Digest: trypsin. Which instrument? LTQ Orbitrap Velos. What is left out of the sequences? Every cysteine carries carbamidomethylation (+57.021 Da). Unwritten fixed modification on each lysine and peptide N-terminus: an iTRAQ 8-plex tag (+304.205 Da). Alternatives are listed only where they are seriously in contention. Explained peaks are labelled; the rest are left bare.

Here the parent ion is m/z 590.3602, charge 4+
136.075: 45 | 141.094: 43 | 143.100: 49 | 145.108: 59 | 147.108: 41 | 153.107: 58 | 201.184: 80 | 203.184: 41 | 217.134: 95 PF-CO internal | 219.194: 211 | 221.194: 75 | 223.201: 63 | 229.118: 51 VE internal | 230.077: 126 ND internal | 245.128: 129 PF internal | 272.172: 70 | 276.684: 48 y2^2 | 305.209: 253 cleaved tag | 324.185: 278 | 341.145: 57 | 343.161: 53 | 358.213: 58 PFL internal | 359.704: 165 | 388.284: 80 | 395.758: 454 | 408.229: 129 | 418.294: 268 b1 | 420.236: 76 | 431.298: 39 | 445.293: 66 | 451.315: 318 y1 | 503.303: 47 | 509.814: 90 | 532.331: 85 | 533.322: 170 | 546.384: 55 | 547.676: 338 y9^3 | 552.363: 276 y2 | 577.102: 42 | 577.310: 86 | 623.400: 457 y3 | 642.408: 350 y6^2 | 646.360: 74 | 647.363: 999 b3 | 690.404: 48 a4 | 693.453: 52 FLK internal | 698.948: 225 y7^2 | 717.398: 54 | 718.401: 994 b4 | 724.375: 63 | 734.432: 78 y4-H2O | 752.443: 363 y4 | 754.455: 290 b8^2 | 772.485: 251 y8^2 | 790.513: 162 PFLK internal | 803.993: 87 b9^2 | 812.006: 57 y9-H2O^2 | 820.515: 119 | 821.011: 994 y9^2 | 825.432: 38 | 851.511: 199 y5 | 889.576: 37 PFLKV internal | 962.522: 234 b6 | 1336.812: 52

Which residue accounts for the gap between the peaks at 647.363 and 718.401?
Measured gap 71.038 versus residue mass 71.037: a match to alanine (A).

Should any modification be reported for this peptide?
Negative.

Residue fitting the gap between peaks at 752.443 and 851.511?
Peak-to-peak difference 99.068; matches valine (V), residue mass 99.068.

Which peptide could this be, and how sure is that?
LNDAPFLKVEATK
Confidence in the match: 0.99